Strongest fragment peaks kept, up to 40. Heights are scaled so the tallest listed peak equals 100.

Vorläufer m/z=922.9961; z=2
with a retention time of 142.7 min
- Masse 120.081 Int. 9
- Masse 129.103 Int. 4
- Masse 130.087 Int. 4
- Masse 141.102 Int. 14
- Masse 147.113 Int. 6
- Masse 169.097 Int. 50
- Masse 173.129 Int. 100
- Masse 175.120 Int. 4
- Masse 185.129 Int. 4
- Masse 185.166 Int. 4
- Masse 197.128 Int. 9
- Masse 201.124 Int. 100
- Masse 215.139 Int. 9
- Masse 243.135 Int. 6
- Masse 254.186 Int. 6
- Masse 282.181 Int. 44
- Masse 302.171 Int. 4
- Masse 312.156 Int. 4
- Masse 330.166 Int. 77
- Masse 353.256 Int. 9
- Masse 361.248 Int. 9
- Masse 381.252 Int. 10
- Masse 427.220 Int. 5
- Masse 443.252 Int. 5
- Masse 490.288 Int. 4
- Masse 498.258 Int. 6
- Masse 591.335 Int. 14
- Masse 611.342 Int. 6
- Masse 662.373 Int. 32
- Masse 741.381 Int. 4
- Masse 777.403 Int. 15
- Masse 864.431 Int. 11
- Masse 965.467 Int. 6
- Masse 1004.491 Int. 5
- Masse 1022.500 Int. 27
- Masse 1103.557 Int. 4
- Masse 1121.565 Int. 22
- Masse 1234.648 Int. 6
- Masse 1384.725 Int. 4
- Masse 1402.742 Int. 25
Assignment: SLEIPAIVGTSN[Deamidated]ATETIK - 99%
Mods: deamidation on N12 | Molecular formula: C80H137N19O30 | Calculated monoisotopic mass: 1843.9779 Da | Error: -0.1 ppm | Share of listed intensity explained: 92% | Bond coverage: 13 of 17 | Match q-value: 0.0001 | From protein: Phosphoenolpyruvate-protein phosphotransferase (ptsI, B4EZR7) | Residues: 196-213
Peaks accounted for: 129.103 y1-H2O, 130.087 y1-NH3, 141.102 PA-CO internal, 147.113 y1, 169.097 PA internal, 173.129 a2, 185.129 AI internal, 197.128 TI-H2O internal, 201.124 b2, 215.139 TI internal, 243.135 LE internal, 282.181 IPA internal, 302.171 a3, 312.156 b3-H2O, 330.166 b3, 361.248 y3, 381.252 PAIV internal, 443.252 b4, 490.288 y4, 591.335 y5, 611.342 b6, 662.373 y6, 777.403 y7, 864.431 y8, 1004.491 y10-H2O, 1022.500 y10, 1103.557 y11-H2O, 1121.565 y11, 1234.648 y12, 1384.725 y14-H2O, 1402.742 y14

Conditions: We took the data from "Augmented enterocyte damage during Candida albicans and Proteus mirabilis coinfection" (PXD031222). Organisms in this study: Candida albicans and Proteus mirabilis HI4320. Recorded for this sample: strain: HI4320; medium: KBM cell culture medium; treatment: none (unconditioned medium); time: 5 h. The proteins had been digested by trypsin. The experiment used Q Exactive HF as its mass spectrometer.